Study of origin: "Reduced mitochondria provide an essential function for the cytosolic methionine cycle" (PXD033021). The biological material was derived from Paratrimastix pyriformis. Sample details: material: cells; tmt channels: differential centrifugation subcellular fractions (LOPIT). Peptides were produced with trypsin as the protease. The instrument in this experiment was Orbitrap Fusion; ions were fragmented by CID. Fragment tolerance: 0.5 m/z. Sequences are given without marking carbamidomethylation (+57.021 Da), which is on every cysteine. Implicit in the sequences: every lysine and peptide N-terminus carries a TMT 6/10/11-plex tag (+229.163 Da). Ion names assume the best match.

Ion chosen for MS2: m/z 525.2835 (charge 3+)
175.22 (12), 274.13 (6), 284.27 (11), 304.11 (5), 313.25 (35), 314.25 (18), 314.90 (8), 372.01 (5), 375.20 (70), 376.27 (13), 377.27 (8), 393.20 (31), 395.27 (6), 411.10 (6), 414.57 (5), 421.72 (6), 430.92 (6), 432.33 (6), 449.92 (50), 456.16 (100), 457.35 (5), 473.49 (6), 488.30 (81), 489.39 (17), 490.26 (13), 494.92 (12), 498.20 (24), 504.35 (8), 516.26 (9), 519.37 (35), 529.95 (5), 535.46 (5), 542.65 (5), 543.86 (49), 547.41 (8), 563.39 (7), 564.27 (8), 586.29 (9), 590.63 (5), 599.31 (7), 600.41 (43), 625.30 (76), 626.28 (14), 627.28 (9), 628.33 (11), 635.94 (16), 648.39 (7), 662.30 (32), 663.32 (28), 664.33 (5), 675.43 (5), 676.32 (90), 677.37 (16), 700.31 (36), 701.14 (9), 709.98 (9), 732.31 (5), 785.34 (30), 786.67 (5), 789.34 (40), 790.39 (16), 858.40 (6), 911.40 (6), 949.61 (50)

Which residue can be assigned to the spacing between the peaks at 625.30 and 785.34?
The gap amounts to 160.04; the matching residue is cysteine (C) with carbamidomethylation at residue mass 160.03.

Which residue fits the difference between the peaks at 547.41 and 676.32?
The step is 128.91; glutamate (E) has residue mass 129.04 and matches it.

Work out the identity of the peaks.
- 175.22: y(1)
- 304.11: y(2)
- 375.20: y(3)
- 488.30: y(4)
- 625.30: y(5)
- 313.25: y(5)(2+)
- 785.34: y(6)
- 393.20: y(6)(2+)
- 449.92: y(7)(2+)
- 542.65: y(9)(2+)
- 599.31: y(10)(2+)
- 547.41: b(3)
- 676.32: b(4)
- 789.34: b(5)
- 395.27: b(5)(2+)
- 949.61: b(6)
- 543.86: b(7)(2+)
- 600.41: b(8)(2+)
- 635.94: b(9)(2+)
- 700.31: b(10)(2+)
- 648.39: a(4)
- 376.27: y(3) iso1
- 489.39: y(4) iso1
- 626.28: y(5) iso1
- 677.37: b(4) iso1
- 790.39: b(5) iso1

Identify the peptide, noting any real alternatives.
1. FIGELCHIAER, 99%